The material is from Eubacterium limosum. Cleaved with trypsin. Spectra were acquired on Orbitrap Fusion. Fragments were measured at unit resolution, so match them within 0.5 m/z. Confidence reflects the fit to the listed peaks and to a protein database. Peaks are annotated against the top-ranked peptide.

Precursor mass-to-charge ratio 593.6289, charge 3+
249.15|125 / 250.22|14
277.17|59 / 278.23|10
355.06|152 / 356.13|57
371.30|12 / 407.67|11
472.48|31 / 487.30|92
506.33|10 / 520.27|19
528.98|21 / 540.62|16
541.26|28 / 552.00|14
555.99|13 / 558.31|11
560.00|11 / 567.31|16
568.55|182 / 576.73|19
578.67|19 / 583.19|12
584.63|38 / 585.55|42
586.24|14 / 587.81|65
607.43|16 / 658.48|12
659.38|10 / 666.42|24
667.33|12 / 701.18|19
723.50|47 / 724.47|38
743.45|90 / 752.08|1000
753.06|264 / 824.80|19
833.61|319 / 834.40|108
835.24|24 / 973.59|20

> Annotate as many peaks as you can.
  666.42 y11++
  752.08 y13++ +GN
  833.61 y14++ +Y
  277.17 b2 +IY
  472.48 b8++
  528.98 b9++ +I
  249.15 a2
  587.81 precursor-H2O+++

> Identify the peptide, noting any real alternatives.
IYGNTQHEIFNESVK 99%

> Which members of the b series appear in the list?
b2, b8 and b9.

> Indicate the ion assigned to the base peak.
The ion y13++ gives the peak at m/z 752.08; it corresponds to the last 13 residues (GNTQHEIFNESVK), charge 2+.

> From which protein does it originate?
Lysophospholipase (PTZ04_13230, A0ABT5UQI2), residues 241 to 255 (not unique: other genes encoding it, 1).